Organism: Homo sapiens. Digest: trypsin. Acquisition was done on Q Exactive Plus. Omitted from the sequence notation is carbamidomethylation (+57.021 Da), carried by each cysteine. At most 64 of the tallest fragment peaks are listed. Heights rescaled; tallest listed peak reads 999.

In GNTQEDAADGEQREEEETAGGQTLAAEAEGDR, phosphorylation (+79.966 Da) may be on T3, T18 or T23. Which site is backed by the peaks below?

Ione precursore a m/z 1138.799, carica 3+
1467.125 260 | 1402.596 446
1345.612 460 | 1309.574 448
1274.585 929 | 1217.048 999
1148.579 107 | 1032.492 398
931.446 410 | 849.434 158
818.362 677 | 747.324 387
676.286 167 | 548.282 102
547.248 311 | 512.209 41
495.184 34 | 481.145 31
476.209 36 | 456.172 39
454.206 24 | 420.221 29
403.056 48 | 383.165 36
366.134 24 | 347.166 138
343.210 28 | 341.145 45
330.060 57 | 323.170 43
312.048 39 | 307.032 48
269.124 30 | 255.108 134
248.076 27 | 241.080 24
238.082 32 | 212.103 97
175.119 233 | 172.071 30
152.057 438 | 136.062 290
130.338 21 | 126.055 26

The modified residue is T3: GNT[Phospho]QEDAADGEQREEEETAGGQTLAAEAEGDR. b4 at 481.145 and y23^2 at 1217.048: consistent with T3, not with T18. Modification at T3 explains y23^2 at 1217.048, y13 at 1274.585 and y14 at 1345.612; modification at T23 does not.

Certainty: 99%
Explained peaks:
  172.071 b2
  175.119 y1
  255.108 b3-98
  347.166 y3
  383.165 b4-98
  476.209 y4
  481.145 b4
  512.209 b5-98
  547.248 y5
  676.286 y6
  747.324 y7
  818.362 y8
  931.446 y9
  1032.492 y10
  1217.048 y23^2
  1274.585 y13
  1345.612 y14